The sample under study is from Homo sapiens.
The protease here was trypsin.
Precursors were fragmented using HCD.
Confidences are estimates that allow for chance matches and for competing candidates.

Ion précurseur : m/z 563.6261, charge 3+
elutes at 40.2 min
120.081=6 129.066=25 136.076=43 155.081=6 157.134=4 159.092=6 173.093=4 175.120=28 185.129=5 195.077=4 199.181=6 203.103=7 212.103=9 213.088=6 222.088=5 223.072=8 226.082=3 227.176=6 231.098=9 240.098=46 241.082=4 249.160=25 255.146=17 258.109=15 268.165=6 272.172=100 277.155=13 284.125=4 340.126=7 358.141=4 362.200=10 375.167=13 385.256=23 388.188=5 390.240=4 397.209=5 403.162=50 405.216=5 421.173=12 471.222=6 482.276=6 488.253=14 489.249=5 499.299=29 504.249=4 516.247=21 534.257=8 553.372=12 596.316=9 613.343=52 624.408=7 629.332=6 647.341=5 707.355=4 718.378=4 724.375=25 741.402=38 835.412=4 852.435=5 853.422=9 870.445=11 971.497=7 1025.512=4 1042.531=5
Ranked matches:
  EQYILATQ[Deamidated]QNNLPR (prob. 98%)
PTMs: deamidation on Q8
Elemental formula: C73H117N21O25
Theoretical neutral mass: 1687.8529 Da
Mass error: +2.1 ppm
Matched intensity: 79%
Measured neutral mass: 1687.856 Da
Order not shown by the fragments: E1-Q2
Ion assignments:
120.081=6[?] 129.066=25[?] 136.076=43[Imm-Y] 155.081=6[int AT-H2O] 157.134=4[int LA-CO] 159.092=6[?] 173.093=4[int AT] 175.120=28[y1] 185.129=5[int LA] 195.077=4[?] 199.181=6[int IL-CO] 203.103=7[int TQ[Deamidated]-CO] 212.103=9[?] 213.088=6[int TQ[Deamidated]-H2O] 222.088=5[?] 223.072=8[?] 226.082=3[?] 227.176=6[int IL] 231.098=9[int TQ[Deamidated]] 240.098=46[b2-H2O] 241.082=4[b2-NH3] 249.160=25[int YI-CO] 255.146=17[y2-NH3] 258.109=15[b2] 268.165=6[?] 272.172=100[y2] 277.155=13[int YI] 284.125=4[?] 340.126=7[?] 358.141=4[?] 362.200=10[?] 375.167=13[?] 385.256=23[y3] 388.188=5[?] 390.240=4[int YIL] 397.209=5[?] 403.162=50[b3-H2O] 405.216=5[int QYI] 421.173=12[b3] 471.222=6[?] 482.276=6[y4-NH3] 488.253=14[?] 489.249=5[?] 499.299=29[y4] 504.249=4[?] 516.247=21[b4-H2O] 534.257=8[b4] 553.372=12[?] 596.316=9[y5-NH3] 613.343=52[y5] 624.408=7[?] 629.332=6[b5-H2O] 647.341=5[b5] 707.355=4[?] 718.378=4[b6] 724.375=25[y6-NH3] 741.402=38[y6] 835.412=4[?] 852.435=5[?] 853.422=9[y7-NH3] 870.445=11[y7] 971.497=7[y8] 1025.512=4[y9-NH3] 1042.531=5[y9]